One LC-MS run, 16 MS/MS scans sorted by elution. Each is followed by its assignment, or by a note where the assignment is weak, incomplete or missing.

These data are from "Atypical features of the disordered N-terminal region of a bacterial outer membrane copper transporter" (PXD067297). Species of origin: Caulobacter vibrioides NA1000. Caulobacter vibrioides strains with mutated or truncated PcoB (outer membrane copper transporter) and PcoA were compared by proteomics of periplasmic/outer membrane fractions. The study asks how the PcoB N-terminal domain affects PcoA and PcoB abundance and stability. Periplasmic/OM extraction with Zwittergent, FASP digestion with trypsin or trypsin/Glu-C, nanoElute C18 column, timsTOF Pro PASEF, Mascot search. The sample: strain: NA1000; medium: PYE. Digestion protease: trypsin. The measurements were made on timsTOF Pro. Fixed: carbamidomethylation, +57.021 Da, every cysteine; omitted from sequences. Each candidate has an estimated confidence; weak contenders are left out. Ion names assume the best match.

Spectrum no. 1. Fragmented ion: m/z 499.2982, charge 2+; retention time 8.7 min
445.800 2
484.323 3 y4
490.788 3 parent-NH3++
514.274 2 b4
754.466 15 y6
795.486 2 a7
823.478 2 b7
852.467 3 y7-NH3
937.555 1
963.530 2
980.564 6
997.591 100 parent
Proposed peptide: KDNRPLVR [0.90]
Mods: none | Monoisotopic mass: 996.5829 Da | Error: -1.0 ppm | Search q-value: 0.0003 | Order taken from the database: K1-D2, N3-R4, P5-V7

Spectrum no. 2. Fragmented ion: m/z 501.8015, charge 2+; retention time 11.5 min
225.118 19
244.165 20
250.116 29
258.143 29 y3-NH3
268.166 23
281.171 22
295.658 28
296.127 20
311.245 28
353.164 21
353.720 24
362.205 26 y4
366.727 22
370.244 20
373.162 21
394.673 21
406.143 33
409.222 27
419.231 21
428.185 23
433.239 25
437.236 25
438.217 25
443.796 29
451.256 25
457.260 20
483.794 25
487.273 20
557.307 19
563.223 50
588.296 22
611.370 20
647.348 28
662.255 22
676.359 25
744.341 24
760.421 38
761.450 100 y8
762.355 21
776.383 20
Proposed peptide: QITGLKSGAK [0.60]

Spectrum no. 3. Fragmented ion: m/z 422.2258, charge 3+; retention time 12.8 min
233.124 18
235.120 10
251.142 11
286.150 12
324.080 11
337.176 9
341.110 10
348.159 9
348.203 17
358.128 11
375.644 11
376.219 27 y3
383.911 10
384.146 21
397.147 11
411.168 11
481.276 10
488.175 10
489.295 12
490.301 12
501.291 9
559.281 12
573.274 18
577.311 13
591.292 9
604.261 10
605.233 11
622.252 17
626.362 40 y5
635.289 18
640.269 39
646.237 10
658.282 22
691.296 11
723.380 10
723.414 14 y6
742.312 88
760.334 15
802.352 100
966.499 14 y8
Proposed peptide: LANENPHLTQK [0.90]
Mods: none | Monoisotopic mass: 1263.6571 Da | Error: -1.2 ppm | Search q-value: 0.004 | Order taken from the database: L1-N3, E4-N5, H7-L8, T9-K11

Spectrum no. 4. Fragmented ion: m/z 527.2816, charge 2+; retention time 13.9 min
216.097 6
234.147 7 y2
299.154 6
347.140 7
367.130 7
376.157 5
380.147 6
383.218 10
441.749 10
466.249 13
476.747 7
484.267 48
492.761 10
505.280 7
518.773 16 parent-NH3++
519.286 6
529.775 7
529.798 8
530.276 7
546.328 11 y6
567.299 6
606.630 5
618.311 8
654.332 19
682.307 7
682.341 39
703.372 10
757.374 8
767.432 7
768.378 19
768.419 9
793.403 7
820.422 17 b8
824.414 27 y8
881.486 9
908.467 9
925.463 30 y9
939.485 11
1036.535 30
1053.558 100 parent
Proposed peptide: KTDYAAGLSK [0.90]
Mods: none | Monoisotopic mass: 1052.5502 Da | Error: -1.5 ppm | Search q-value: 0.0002 | Order taken from the database: D3-Y4, A5-L8, S9-K10

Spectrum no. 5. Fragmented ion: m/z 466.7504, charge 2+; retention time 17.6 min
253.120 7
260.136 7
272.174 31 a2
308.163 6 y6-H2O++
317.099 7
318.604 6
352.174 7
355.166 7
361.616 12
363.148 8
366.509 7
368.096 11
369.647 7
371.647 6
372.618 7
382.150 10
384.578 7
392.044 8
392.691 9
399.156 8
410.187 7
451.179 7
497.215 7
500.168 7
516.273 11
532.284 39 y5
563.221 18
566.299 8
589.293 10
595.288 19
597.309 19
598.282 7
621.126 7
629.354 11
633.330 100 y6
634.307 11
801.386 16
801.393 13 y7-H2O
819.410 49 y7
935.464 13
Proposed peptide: IWTTGAQR [0.90]
Mods: none | Monoisotopic mass: 931.4876 Da | Error: -1.4 ppm | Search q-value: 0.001 | Order taken from the database: T4-R8

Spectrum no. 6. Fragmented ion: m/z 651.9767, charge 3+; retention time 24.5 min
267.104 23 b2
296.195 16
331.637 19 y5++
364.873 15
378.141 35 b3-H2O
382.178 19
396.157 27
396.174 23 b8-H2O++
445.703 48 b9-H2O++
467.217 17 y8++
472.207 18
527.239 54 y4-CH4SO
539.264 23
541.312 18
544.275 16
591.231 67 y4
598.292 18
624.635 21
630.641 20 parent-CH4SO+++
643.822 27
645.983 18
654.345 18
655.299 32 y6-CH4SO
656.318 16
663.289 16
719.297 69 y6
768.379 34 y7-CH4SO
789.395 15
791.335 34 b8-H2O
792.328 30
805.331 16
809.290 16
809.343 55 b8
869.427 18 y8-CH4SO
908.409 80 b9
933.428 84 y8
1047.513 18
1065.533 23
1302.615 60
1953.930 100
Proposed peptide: HEEPGSATVLTLGAHM(ox)CK [0.90]
Mods: oxidation on M16 | Monoisotopic mass: 1952.9084 Da | Error: -0.1 ppm | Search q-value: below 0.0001 | Order taken from the database: H1-E2, E3-T8, T11-L12, H15-K18

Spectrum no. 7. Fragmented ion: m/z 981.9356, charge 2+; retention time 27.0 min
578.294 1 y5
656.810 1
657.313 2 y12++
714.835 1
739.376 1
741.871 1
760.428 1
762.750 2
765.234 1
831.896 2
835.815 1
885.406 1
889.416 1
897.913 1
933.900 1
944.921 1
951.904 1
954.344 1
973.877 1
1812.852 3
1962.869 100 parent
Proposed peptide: DADFSNADINHANFQGAR [0.60]

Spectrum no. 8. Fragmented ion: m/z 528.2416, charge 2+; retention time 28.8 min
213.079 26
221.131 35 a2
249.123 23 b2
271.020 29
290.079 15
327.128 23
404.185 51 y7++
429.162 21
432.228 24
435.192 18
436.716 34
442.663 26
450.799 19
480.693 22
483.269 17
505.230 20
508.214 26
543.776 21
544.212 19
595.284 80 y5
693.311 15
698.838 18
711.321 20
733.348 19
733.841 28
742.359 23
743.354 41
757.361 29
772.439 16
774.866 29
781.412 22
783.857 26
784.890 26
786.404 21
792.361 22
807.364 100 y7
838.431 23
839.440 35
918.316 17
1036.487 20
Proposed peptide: TFPDDSFAR [0.90]
Mods: none | Monoisotopic mass: 1054.4720 Da | Error: -3.1 ppm | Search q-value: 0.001 | Order taken from the database: T1-F2, P3-D4, D5-R9

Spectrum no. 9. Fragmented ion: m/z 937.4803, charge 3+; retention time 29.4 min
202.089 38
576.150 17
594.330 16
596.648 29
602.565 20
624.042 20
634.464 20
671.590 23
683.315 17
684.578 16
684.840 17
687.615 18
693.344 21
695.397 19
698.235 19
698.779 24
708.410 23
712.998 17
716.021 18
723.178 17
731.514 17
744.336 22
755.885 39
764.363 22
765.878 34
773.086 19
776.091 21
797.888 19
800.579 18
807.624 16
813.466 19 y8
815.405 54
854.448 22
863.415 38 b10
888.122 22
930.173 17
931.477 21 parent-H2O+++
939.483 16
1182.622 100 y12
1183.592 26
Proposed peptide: TATGASTATTAPSAPVAATPSANGPQATIAR [0.60]

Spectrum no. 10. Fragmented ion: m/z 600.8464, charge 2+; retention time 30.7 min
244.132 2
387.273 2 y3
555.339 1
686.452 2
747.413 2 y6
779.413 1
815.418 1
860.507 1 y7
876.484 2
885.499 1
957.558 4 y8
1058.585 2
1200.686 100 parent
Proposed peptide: SRPLSICVLR [0.90]
Mods: only the fixed ones | Monoisotopic mass: 1199.6809 Da | Error: -2.2 ppm | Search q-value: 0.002 | Order taken from the database: S1-R2, S5-C7, V8-R10

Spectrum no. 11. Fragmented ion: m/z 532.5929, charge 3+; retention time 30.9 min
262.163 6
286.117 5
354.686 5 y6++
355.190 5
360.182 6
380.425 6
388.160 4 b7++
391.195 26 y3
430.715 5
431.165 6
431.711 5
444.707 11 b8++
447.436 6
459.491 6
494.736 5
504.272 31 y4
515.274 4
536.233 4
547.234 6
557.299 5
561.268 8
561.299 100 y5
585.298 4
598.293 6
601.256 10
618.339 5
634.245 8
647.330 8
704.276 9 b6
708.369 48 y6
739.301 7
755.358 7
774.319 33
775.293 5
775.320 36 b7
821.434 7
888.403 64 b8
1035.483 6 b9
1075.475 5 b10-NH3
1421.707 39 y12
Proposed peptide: SSEERDALFGIESR [0.99]
Mods: none | Monoisotopic mass: 1594.7587 Da | Error: -1.2 ppm | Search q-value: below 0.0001 | Order taken from the database: E3-D6, E12-R14

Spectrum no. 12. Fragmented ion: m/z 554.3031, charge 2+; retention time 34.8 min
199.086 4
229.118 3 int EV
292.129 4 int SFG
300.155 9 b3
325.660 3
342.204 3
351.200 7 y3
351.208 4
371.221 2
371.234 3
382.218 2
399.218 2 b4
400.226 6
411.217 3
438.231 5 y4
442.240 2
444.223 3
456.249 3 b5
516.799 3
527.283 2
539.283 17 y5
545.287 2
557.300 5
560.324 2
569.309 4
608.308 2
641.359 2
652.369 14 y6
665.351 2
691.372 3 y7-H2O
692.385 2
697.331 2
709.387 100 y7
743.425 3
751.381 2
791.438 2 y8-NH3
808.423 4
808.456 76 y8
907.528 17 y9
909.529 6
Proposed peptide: AEVVGLTSFGK [0.99]
Mods: none | Monoisotopic mass: 1106.5972 Da | Error: -5.0 ppm | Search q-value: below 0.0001 | Order taken from the database: A1-E2, F9-K11

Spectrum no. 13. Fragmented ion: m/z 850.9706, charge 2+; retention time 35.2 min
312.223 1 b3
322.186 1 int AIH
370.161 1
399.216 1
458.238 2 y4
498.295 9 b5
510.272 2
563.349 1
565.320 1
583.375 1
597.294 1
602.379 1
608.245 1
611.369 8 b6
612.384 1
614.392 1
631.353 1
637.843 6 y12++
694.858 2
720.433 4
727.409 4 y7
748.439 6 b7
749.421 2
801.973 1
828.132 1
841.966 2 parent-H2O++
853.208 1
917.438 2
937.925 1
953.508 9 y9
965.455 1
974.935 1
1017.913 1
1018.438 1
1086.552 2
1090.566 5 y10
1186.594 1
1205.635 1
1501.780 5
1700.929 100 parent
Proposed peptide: VVIDAIHPEVAVAPDR [0.90]
Mods: none | Monoisotopic mass: 1699.9257 Da | Error: +0.5 ppm | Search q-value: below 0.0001 | Order taken from the database: V1-I3, P8-E9, V10-V12, A13-R16

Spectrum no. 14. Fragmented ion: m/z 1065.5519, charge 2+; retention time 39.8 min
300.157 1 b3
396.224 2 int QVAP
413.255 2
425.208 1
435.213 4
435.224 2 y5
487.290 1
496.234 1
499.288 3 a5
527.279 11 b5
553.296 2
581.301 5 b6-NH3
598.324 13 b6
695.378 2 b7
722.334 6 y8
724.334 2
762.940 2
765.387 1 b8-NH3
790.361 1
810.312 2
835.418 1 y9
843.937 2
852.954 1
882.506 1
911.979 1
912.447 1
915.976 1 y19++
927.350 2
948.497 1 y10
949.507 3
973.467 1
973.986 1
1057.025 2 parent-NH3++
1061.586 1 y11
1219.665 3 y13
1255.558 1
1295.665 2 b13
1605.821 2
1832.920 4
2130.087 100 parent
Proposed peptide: LADQVAPSEASILITGESGSGK [0.90]
Mods: none | Monoisotopic mass: 2129.0852 Da | Error: +1.9 ppm | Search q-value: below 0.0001 | Order taken from the database: L1-D3, Q4-V5, S8-E9, A10-S11, T15-E17, S18-K22

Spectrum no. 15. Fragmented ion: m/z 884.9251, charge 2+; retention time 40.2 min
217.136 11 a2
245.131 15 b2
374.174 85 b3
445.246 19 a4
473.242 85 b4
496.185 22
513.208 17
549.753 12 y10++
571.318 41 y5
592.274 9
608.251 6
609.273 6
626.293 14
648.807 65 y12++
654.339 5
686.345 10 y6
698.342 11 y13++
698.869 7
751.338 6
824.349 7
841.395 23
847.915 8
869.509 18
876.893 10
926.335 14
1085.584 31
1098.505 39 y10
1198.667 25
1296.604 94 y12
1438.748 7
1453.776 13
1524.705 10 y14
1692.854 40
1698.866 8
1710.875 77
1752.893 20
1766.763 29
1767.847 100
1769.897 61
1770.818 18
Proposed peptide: MLEVPTPAEDDPLGER [0.90]
Mods: none | Monoisotopic mass: 1767.8349 Da | Error: +0.4 ppm | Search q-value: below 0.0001 | Order taken from the database: M1-L2, P5-T6, P7-D10, P12-R16

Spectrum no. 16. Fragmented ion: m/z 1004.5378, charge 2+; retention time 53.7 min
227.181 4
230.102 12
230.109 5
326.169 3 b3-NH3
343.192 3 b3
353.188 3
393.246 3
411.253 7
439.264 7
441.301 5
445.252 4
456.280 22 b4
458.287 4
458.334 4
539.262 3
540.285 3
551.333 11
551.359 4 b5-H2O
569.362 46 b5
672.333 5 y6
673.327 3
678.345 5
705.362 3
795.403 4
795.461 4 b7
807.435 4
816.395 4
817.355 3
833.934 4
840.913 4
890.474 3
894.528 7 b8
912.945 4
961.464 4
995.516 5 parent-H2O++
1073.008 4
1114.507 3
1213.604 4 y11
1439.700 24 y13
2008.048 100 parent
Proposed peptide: QTLLLPEVVDLDPAEAER [0.90]
Mods: none | Monoisotopic mass: 2007.0524 Da | Error: +4.3 ppm | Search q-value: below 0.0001 | Order taken from the database: Q1-L3, P6-E7, V9-D12, P13-R18